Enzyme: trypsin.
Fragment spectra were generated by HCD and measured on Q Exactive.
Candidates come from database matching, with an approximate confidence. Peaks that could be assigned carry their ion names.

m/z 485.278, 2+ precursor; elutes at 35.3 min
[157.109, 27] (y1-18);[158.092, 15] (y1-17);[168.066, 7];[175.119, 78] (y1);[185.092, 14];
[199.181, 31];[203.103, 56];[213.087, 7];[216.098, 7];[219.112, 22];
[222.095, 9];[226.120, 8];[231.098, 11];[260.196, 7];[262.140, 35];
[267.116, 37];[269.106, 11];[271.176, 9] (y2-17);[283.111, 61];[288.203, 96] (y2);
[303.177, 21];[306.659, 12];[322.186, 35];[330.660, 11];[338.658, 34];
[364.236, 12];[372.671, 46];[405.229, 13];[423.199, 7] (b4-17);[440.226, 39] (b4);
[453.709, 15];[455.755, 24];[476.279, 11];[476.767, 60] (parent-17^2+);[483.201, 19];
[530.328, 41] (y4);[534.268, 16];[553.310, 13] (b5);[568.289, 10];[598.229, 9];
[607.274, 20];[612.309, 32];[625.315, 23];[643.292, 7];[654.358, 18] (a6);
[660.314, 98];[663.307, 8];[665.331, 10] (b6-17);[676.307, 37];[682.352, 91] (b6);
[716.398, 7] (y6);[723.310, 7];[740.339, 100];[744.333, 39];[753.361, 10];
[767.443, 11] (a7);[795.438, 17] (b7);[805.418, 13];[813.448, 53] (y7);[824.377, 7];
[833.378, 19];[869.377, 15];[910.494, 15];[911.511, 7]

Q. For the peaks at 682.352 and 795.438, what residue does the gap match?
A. Measured gap 113.086 versus residue mass 113.084: a match to leucine or isoleucine (L/I).

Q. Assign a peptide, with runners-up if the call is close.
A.
#1 RPADLELR | confident

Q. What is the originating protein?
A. Twitching mobility protein (pilU, O67906), residues 345 to 352.

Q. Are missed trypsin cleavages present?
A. Missed sites: 0.